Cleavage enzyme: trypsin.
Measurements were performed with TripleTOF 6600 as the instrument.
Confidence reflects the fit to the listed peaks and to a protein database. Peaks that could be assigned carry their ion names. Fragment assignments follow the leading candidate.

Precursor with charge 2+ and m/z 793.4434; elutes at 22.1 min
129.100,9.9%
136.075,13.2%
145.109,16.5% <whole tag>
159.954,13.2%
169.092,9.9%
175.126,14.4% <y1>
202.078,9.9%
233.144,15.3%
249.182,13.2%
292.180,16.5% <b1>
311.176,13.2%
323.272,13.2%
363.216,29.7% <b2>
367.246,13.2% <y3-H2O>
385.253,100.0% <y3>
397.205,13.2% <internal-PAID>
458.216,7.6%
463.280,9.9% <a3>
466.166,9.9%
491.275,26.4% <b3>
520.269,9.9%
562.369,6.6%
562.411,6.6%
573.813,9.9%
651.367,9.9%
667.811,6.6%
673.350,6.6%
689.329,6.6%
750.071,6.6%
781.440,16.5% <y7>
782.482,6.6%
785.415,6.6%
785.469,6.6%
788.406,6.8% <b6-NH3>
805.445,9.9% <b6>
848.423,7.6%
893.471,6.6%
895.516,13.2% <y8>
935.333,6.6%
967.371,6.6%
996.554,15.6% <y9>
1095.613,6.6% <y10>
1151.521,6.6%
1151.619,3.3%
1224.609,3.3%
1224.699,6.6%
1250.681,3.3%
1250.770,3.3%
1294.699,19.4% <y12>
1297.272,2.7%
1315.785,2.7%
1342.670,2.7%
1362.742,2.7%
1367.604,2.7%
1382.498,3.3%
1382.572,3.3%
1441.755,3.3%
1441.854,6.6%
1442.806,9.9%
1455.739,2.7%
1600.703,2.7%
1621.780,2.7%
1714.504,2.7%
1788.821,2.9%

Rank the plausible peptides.
- (+144.10)-FAQVTNPAIDPLR - high, 99%